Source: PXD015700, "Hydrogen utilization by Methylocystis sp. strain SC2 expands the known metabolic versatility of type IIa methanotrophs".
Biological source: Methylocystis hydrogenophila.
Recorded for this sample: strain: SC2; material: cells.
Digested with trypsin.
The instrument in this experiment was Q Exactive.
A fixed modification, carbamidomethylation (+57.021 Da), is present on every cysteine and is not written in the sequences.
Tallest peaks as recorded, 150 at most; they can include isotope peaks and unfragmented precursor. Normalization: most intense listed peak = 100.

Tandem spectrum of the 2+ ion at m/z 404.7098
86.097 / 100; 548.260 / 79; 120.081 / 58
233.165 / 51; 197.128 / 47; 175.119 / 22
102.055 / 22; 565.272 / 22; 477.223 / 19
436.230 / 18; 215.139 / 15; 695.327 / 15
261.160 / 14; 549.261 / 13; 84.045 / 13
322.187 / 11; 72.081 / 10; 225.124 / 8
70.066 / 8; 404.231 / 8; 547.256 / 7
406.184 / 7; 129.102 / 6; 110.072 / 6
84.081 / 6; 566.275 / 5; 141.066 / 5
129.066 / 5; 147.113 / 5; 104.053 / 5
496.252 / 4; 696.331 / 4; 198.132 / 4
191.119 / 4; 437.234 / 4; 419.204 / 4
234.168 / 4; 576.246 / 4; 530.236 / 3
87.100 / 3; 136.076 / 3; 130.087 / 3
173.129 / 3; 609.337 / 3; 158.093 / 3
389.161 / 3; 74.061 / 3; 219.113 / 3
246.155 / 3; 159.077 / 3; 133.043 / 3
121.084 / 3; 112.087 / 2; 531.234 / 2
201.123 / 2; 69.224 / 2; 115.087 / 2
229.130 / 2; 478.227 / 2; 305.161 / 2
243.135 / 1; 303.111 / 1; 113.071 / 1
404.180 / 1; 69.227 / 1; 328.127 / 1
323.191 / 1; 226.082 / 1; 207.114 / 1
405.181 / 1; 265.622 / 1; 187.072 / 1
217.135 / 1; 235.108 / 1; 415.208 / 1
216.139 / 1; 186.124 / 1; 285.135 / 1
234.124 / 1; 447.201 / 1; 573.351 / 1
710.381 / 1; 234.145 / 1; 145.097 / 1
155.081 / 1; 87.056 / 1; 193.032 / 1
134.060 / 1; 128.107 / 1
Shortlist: {"LFAACAR": "near certain, 98%"}
Calculated mass: 807.4061 Da; Precursor mass error: -1.4 ppm; Explained intensity: 56%; Backbone bonds with an ion: 5 of 6; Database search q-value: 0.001; Source protein: Acetylornithine aminotransferase (argD, A0ABX6EIZ1); Location: 381-387; Observed mass: 807.405 Da; Residues whose order the peaks leave open: A4-C5
Assigned peaks: y1 +R = 175.119; y2 +A = 246.155; y4 +AC = 477.223; y5 +A = 548.260; y6 +F = 695.327; b2 +LF = 261.160; y1-NH3 = 158.093; y2-NH3 = 229.130; y3-NH3 = 389.161; a2 = 233.165; internal-FA-CO = 191.119; internal-FA = 219.113; internal-AAC = 303.111; imm L/I = 86.097; imm R-NH3 = 112.087; imm F = 120.081; imm C(cam) = 133.043; imm L/I iso1 = 87.100; imm F iso1 = 121.084; a2 iso1 = 234.168; y4 iso1 = 478.227; y5 iso1 = 549.261; y6 iso1 = 696.331